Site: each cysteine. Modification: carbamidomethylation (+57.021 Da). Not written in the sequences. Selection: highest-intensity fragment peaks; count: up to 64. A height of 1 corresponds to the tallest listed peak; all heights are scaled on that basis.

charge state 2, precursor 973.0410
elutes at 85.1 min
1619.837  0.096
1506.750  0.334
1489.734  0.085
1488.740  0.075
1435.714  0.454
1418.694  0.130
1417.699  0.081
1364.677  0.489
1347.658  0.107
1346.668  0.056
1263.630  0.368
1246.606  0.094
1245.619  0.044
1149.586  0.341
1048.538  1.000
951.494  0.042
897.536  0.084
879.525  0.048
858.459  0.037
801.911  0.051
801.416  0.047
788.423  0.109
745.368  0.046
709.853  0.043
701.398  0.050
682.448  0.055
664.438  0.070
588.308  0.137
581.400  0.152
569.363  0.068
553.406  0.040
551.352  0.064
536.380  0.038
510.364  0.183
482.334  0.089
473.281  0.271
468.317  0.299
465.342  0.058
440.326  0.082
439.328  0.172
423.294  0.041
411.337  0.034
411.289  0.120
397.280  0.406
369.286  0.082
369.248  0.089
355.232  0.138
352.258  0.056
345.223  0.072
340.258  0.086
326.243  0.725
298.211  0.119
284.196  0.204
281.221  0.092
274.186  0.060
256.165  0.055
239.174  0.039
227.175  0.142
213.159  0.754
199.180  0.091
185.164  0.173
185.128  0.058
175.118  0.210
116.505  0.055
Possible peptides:
1) VLILAATNTPYSLDQAVR 99%
Modified residues: none
Elemental formula: C87H145N23O27
Precursor mass error: -0.3 ppm
Bonds covered: 16 of 17
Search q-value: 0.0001
Observed mass: 1944.067 Da
Residues the ladder does not order: V1-L2
Assignments:
175.118: y(1)
185.128: internal LA
185.164: a(2)
199.180: internal LI-CO
213.159: b(2)
227.175: internal LI
256.165: internal LAA
274.186: y(2)
298.211: internal ILA
326.243: b(3)
340.258: internal LIL
345.223: y(3)
369.248: internal ILAA
439.328: b(4)
473.281: y(4)
510.364: b(5)
553.406: a(6)
581.400: b(6)
588.308: y(5)
664.438: b(7)-H2O
682.448: b(7)
701.398: y(6)
709.853: y(13)-NH3++
745.368: y(14)-NH3++
788.423: y(7)
801.416: y(15)-H2O++
801.911: y(15)-NH3++
879.525: b(9)-H2O
897.536: b(9)
951.494: y(8)
1048.538: y(9)
1149.586: y(10)
1245.619: y(11)-H2O
1246.606: y(11)-NH3
1263.630: y(11)
1346.668: y(12)-H2O
1347.658: y(12)-NH3
1364.677: y(12)
1417.699: y(13)-H2O
1418.694: y(13)-NH3
1435.714: y(13)
1488.740: y(14)-H2O
1489.734: y(14)-NH3
1506.750: y(14)
1619.837: y(15)

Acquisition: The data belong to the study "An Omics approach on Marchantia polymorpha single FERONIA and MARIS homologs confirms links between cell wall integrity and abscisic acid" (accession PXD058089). The biological source of the sample is Marchantia polymorpha. Sample conditions: run type: fraction series; material: thallus with rhizoids; pooled conditions: Tak-1, Tak-2, Mpfer-1, Mpmri-1; extract: strong cation exchange fractionation; fraction: SCX fraction 7. Digestion was done with trypsin. Spectra were acquired by HCD fragmentation; the instrument was Q Exactive Plus.